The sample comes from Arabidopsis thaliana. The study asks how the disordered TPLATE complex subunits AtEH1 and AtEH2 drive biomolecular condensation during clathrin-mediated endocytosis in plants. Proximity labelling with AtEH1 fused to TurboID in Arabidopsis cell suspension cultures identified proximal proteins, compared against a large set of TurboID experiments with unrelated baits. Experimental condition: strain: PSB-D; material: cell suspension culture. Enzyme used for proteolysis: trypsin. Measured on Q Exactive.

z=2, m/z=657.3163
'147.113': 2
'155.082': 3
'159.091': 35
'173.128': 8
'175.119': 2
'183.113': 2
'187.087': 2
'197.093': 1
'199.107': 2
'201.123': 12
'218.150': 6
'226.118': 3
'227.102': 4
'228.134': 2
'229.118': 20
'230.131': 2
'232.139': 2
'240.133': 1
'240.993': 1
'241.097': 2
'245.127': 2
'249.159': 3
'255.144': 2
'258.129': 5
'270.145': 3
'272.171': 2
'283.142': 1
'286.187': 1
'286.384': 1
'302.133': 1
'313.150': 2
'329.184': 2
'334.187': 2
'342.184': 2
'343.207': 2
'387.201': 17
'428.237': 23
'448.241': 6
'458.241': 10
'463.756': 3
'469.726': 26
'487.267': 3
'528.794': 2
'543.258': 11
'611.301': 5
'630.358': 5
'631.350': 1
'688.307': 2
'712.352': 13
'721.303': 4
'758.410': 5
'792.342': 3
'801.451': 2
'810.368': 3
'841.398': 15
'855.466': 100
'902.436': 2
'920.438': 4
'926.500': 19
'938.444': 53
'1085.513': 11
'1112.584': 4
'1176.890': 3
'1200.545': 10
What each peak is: 147.113: y1, 218.150: y2, 448.241: y4, 611.301: y5, 712.352: y6, 841.398: y7, 938.444: y8, 469.726: y8++, 1085.513: y9, 543.258: y9++, 1200.545: y10, 229.118: b2, 329.184: y3-H2O, 920.438: y8-H2O, 201.123: a2, 302.133: internal TEA, 721.303: internal PETYTE
Ranking: {"IDFPETYTEAK": "99%"}
Calculated mass: 1312.6187 Da
Mass error: -0.5 ppm
Explained intensity: 39%
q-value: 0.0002
Neutral mass: 1312.618 Da
Order not fixed by the main ion series: T8-E9